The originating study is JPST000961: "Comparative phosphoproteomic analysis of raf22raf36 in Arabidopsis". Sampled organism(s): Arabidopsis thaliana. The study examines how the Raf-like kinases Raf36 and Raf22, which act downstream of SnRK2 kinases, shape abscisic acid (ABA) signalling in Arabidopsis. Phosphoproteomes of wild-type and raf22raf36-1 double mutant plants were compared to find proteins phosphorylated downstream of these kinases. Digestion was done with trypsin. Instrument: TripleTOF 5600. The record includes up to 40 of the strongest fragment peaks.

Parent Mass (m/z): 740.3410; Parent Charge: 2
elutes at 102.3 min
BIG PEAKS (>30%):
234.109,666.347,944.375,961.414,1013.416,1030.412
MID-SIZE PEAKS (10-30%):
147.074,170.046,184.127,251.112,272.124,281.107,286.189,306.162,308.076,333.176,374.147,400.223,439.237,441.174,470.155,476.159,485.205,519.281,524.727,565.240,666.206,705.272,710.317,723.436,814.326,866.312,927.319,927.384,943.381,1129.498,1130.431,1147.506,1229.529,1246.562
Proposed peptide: NNQQDDVFSVVSQ
ID confidence: 0.98
Modified residues: none
Molecular formula: C61H94N18O25
Mass error: +2.5 ppm
Matched intensity: 55%
Backbone bonds with an ion: 6 of 12
Observed mass: 1478.667 Da
Order taken from the database: N1-Q4, D5-V7, S9-V10
Peak labels: 147.074: y1, 234.109: y2, 333.176: y3, 485.205: b4, 519.281: y5, 666.347: y6, 814.326: b7, 943.381: b8-H2O, 944.375: b8-NH3, 961.414: b8, 1030.412: b9-H2O, 1129.498: b10-H2O, 1147.506: b10, 1229.529: b11-NH3, 1246.562: b11